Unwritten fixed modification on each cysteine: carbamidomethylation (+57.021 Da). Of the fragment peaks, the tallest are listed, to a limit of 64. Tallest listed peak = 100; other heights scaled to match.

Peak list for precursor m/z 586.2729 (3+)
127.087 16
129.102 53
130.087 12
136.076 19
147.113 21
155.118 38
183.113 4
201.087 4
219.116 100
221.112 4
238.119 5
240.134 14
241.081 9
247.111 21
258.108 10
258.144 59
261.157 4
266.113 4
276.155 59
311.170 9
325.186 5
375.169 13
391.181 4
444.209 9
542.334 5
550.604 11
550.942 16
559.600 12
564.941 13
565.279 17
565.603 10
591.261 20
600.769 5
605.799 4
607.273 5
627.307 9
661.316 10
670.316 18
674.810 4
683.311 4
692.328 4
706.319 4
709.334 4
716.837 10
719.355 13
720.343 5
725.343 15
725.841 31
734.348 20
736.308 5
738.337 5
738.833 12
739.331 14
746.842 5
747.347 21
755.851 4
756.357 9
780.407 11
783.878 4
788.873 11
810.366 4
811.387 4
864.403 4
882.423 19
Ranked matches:
  [Carbamyl]-M[Oxidation]VQEAEKYKAEDEK | 99%
Mods: carbamylation on the N-terminus and oxidation on M1
Calculated monoisotopic mass: 1755.7985 Da
From protein: Heat shock cognate 71 kDa protein (HSPA8, P11142)
Residues: 518-531
Species: Homo sapiens
Measured neutral mass: 1755.797 Da
What each peak is: [(129.102, "y1-H2O"), (130.087, "y1-NH3"), (136.076, "immonium Y"), (147.113, "y1"), (258.144, "y2-H2O"), (276.155, "y2"), (391.181, "y3"), (444.209, "int KAED"), (564.941, "prec-CH4SO(3+)"), (565.279, "prec-CH4SO(3+) isotope"), (591.261, "y5"), (605.799, "y10(2+)"), (661.316, "y11-H2O(2+)"), (670.316, "y11(2+)"), (674.810, "b11-H2O(2+)"), (719.355, "y6"), (725.343, "y12-H2O(2+)"), (725.841, "y12-NH3(2+)"), (734.348, "y12(2+)"), (783.878, "y13(2+)"), (811.387, "b7-CH4SO"), (864.403, "y7-H2O"), (882.423, "y7")]

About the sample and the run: The sample analysed here came from Homo sapiens. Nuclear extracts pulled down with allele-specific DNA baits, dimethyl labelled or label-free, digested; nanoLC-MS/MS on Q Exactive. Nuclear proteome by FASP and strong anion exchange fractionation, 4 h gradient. Conditions of this sample: strain: LoVo. Enzyme: trypsin. The spectra were recorded with HCD fragmentation.